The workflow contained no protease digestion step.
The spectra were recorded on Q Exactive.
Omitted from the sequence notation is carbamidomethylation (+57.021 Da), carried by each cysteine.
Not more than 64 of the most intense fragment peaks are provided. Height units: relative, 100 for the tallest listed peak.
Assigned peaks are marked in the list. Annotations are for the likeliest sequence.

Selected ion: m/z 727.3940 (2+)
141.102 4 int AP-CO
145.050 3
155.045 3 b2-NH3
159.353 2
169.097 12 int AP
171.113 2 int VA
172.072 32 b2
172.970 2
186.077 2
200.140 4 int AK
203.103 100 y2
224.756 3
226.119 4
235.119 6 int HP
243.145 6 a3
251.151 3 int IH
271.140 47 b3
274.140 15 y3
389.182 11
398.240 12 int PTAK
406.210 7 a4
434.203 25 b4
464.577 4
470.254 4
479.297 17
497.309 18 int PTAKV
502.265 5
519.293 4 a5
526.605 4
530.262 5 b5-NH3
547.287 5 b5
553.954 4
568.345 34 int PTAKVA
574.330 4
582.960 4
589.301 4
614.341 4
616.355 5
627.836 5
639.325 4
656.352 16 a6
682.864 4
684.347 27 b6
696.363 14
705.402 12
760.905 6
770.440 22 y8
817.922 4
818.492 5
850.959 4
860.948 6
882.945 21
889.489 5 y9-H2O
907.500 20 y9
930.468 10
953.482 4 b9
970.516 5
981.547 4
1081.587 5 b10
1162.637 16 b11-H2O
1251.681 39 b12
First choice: GNVYIHPTAKVAPS
Confidence: 0.99
Mods: none | Elemental formula: C66H104N18O19 | Mass error: +0.6 ppm | Explained intensity: 72% | Bond coverage: 9 of 13 | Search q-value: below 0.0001 | Protein: Mannose-1-phosphate guanylyltransferase regulatory subunit alpha (Gmppa, Q922H4) | Precursor neutral mass: 1452.773 Da